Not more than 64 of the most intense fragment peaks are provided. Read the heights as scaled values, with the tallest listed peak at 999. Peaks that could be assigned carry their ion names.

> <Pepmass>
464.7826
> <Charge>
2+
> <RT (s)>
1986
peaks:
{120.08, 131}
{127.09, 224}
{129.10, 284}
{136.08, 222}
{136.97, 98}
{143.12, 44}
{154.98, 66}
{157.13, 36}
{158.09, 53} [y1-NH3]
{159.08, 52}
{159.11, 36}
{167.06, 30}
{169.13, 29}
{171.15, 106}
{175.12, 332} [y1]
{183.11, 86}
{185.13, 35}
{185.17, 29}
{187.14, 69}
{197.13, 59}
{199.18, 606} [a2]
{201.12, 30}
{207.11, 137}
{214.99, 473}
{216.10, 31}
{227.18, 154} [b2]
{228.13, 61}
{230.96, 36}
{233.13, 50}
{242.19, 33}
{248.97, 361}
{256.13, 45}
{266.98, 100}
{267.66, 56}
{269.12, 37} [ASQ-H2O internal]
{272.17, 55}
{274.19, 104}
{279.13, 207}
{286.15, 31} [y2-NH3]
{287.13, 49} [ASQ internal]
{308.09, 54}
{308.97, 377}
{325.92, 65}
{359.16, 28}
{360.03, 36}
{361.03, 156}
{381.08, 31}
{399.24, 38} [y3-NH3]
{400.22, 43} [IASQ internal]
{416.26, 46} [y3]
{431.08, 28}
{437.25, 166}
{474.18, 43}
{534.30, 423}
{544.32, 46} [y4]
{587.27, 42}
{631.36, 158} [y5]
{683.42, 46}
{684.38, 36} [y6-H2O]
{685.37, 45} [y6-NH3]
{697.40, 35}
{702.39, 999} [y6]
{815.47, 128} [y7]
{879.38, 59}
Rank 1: IIASQLQR (prob. 99%)
Monoisotopic mass: 927.5502 Da
Error: +0.5 ppm
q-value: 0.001
Source protein: Uncharacterized protein (PTSG_01670, F2TYL8)
Protein positions: 545-552
Precursor neutral mass: 927.551 Da
Order not shown by the fragments: L6-Q7

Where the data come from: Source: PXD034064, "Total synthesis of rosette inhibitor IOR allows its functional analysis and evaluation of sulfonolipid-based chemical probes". Cleavage enzyme: trypsin.